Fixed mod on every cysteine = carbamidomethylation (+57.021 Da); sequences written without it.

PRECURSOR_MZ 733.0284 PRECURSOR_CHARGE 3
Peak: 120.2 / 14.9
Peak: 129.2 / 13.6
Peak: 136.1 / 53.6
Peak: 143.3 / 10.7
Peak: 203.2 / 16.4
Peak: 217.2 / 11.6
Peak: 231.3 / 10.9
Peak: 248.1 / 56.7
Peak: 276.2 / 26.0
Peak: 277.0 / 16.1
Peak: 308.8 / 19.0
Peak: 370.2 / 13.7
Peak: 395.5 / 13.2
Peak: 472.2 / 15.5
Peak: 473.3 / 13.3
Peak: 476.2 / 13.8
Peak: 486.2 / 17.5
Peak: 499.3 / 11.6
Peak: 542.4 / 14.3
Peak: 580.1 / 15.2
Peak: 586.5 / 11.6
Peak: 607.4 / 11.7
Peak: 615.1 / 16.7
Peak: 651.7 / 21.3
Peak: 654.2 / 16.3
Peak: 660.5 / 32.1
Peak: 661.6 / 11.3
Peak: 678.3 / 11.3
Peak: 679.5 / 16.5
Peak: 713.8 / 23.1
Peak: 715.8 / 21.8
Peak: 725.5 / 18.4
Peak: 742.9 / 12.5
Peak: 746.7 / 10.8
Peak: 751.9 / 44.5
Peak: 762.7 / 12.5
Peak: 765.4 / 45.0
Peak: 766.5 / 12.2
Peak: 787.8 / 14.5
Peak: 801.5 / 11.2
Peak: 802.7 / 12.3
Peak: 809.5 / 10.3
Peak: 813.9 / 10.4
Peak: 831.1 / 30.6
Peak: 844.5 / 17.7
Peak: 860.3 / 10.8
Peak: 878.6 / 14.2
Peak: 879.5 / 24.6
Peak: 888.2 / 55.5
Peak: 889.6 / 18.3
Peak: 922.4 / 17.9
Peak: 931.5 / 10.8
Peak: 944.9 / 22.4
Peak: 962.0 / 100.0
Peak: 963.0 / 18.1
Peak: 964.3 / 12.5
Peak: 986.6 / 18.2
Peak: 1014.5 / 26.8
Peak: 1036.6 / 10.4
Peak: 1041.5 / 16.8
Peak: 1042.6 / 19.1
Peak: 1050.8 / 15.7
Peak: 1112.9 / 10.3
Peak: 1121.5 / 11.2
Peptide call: [+43.0058]-VKDGVVTDEVAYLSAMEEAK (50%); or VK[+43.0058]DGVVTDEVAYLSAMEEAK (20%)
Observed mass: 2196.063 Da
Fragment matches, taking the likeliest candidate: [(476.2, "y4"), (607.4, "y5"), (678.3, "y6"), (765.4, "y7"), (1041.5, "y9"), (964.3, "y18²⁺"), (143.3, "b1"), (542.4, "b5"), (986.6, "b9"), (660.5, "b12²⁺"), (725.5, "b7-NH3"), (751.9, "b14-H2O²⁺ or b14-NH3²⁺"), (136.1, "Y immonium"), (766.5, "y7 isotope")]

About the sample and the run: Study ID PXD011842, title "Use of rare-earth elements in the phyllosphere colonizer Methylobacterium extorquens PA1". Species sampled: Methylorubrum extorquens PA1. Recorded for this sample: strain: PA1; material: bacterial cells. Peptides were produced with trypsin as the protease. The instrument was Orbitrap Fusion, and the fragmentation method was HCD. Fragment m/z values are accurate only to about 0.5.